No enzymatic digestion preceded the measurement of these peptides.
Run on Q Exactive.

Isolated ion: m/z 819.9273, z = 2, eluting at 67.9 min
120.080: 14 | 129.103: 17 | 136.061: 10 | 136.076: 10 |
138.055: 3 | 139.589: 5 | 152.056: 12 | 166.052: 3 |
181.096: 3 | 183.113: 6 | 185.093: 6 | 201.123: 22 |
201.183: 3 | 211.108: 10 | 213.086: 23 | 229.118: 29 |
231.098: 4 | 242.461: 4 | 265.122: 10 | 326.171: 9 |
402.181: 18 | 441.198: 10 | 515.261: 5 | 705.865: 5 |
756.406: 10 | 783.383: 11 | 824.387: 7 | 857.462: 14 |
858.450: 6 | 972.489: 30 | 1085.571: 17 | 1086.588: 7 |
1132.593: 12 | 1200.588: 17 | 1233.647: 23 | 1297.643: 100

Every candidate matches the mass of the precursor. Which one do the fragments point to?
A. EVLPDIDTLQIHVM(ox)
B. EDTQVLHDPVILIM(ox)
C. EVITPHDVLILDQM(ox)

The peptide is EVLPDIDTLQIHVM(ox) (A). The matched b and y ions number 12 for A, 1 for B and 4 for C.

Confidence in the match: confident, 99%
Identified fragments:
  166.052 y1+
  185.093 int(PD-CO)
  201.123 a2+
  211.108 b2-H2O+
  213.086 int(PD)
  229.118 b2+
  265.122 y2+
  326.171 int(LPD)
  402.181 y3+
  441.198 int(PDID)
  515.261 y4+
  705.865 y12++
  756.406 y6+
  857.462 y7+
  972.489 y8+
  1085.571 y9+
  1200.588 y10+
  1233.647 y11-CH4SO+
  1297.643 y11+